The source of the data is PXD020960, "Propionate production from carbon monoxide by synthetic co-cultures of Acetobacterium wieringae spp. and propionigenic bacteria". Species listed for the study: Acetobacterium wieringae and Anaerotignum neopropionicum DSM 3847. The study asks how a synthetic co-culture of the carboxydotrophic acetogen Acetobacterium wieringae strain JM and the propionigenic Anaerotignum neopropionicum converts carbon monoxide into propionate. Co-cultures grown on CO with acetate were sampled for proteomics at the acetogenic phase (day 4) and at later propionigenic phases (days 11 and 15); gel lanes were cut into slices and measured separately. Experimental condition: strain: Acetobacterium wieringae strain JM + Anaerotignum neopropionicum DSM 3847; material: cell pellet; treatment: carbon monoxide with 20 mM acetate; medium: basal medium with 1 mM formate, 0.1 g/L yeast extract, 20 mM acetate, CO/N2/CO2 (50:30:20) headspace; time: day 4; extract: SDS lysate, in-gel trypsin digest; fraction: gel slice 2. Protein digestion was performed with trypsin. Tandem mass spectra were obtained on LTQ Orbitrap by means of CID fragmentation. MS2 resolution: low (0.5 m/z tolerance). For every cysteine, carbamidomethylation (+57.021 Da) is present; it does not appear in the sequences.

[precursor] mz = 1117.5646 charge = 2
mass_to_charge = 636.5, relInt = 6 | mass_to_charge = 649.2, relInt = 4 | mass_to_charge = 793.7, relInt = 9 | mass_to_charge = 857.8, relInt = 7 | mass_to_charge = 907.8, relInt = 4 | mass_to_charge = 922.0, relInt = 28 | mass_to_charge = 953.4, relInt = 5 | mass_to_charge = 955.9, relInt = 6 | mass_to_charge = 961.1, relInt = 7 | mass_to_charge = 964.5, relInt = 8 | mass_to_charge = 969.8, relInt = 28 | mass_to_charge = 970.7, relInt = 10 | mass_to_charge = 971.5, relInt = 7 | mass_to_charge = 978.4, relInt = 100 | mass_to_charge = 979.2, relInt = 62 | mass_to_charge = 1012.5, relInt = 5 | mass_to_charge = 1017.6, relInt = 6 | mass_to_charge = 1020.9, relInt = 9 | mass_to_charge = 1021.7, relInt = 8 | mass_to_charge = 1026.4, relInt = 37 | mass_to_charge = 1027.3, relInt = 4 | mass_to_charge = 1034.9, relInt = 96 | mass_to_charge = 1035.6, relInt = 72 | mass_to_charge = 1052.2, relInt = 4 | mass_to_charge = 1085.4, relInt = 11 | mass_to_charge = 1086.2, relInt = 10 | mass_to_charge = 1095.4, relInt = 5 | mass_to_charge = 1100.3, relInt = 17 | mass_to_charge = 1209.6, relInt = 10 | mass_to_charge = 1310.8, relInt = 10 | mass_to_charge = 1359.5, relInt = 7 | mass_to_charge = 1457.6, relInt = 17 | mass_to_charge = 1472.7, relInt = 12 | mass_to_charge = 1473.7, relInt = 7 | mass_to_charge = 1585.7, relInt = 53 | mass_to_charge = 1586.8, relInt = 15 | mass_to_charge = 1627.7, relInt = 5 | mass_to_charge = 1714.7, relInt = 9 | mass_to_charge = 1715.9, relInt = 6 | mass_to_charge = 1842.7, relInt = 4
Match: LYQSDFEHNPQIIEQLIF [low] / LYQSDFEHNPQLIEQLIF [low]
Mass alone cannot separate the I and L versions.
Observed mass: 2233.115 Da
Peak identities for the leading candidate: y5 = 649.2 | b13^2+ = 793.7 | b14^2+ = 857.8 | b15^2+ = 922.0 | b16^2+ = 978.4 | b17^2+ = 1034.9 | y17-H2O^2+ = 1052.2 | b11 = 1359.5 | b12 = 1472.7 | b12 iso1 = 1473.7 | b13 = 1585.7 | b13 iso1 = 1586.8 | y13 = 1627.7 | b14 = 1714.7 | b14 iso1 = 1715.9 | b15 = 1842.7